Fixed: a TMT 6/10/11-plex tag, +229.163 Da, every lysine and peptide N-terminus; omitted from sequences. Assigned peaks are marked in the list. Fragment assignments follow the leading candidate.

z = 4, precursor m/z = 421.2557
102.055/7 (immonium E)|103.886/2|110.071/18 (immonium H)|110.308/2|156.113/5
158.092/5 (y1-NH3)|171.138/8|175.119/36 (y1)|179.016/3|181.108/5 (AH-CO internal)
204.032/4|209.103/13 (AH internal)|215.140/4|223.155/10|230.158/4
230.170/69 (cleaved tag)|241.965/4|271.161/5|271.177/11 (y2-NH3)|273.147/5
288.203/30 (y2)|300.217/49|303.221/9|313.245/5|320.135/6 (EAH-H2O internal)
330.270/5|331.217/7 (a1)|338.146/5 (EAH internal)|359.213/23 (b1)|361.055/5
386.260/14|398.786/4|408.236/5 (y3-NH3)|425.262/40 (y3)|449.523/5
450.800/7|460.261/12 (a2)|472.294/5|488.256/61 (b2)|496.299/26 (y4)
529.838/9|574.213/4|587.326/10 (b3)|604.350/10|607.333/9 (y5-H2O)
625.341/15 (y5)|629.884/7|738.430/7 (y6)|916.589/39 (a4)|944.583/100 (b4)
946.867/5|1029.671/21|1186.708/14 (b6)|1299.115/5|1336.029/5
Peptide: EEVKLEAHIR, 0.99
PTMs: only the fixed ones
Elemental formula: C69[13C]8H130N18[15N]2O21
Calculated mass: 1680.9928 Da
Matched intensity: 71%
Bond coverage: 9 of 9
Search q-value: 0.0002
Order not fixed by the main ion series: none

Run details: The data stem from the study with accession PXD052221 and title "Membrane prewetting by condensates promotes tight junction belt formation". Origin (species): Canis lupus familiaris. Time-resolved APEX2 proximity proteomics of ZO-1 in MDCK-II cells after a calcium switch, to follow how tight junction composition changes during belt assembly. Samples are compared with the calcium-depleted state (time zero) using TMT10plex labelling. Sample conditions: strain: MDCK-II. Proteolytic enzyme: trypsin. Spectra were acquired on Orbitrap Fusion Lumos.